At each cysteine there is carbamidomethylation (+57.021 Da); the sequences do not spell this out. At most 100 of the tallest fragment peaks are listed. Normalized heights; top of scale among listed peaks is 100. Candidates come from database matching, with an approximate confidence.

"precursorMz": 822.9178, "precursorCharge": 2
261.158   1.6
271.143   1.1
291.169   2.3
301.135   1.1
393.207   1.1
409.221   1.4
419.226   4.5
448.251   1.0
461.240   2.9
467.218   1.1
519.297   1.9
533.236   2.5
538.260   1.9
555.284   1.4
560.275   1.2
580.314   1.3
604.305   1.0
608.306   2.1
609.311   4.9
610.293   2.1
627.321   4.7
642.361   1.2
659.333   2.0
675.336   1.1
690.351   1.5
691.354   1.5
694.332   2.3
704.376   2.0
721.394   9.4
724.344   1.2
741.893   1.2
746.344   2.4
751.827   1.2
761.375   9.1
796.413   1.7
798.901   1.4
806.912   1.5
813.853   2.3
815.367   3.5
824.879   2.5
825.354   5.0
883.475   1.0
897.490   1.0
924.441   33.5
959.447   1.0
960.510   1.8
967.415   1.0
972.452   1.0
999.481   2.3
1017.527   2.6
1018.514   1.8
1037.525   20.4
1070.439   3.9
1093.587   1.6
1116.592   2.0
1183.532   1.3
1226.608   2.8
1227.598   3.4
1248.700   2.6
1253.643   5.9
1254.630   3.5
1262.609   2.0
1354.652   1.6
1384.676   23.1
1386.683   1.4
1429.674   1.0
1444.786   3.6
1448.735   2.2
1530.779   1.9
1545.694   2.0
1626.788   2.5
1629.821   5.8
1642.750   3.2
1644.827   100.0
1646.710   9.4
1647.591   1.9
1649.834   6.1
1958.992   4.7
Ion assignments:
291.17 → y3 +SGK
419.23 → y4 +Q
761.38 → y7 +DQV
924.44 → y8 +Y
1037.53 → y9 +I
1384.68 → y11 +M[+15.9949]K[+72.0211]
261.16 → b2 +FL
608.31 → b4 +M[+15.9949]K[+72.0211]
721.39 → b5 +I
999.48 → b7 +YD
1226.61 → b9 +QV
1354.65 → b10 +Q
704.38 → b5-NH3
580.31 → a4
1644.83 → prec
461.24 → int LM[+15.9949]K[+72.0211]
Peptide call: FLM[+15.9949]K[+72.0211]IYDQVQSGK (prob. 0.75)

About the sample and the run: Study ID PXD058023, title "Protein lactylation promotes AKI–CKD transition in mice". Species: Mus musculus. Sample details: material: kidney. Digest: trypsin. The measurements were made on timsTOF Pro. Multiply charged fragments may be listed at their singly charged m/z, since the data were charge-deconvoluted.